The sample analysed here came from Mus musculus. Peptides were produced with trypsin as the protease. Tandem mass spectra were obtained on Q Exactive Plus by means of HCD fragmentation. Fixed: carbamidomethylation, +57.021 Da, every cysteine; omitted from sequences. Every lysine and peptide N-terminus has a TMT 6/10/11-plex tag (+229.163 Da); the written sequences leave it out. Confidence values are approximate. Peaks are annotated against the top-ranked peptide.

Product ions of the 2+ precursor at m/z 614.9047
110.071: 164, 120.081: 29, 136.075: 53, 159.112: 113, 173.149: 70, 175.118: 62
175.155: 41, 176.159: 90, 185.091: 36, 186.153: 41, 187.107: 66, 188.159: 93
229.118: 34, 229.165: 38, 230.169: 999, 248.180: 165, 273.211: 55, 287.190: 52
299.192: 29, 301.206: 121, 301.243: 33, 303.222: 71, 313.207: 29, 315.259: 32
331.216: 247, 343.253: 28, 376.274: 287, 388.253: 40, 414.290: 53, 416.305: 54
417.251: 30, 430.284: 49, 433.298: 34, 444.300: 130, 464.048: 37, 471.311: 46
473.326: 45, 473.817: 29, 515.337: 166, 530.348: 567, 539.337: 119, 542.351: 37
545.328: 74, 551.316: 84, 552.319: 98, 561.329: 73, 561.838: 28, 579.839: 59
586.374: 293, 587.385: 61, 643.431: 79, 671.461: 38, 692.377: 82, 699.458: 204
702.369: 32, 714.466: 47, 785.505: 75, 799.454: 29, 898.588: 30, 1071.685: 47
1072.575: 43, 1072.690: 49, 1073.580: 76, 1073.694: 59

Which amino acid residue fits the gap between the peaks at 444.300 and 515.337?
The interval measures 71.037 and matches alanine (A), residue mass 71.037.

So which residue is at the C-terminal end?
K (lysine).

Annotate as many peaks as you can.
230.17 is cleaved tag; 303.22 is a1; 331.22 is b1; 376.27 is y1; 416.31 is a2; 433.30 is y2; 444.30 is b2; 515.34 is b3; 530.35 is y3; 586.37 is b4; 643.43 is y4; 671.46 is a5; 699.46 is b5; 714.47 is y5; 785.51 is y6; 898.59 is y7

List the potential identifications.
TIAALPGK
ID confidence: 99%

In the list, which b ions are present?
b1, b2, b3, b4 and b5.

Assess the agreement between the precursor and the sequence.
The theoretical value, m/z 614.9051, yields a relative error of -0.7 ppm.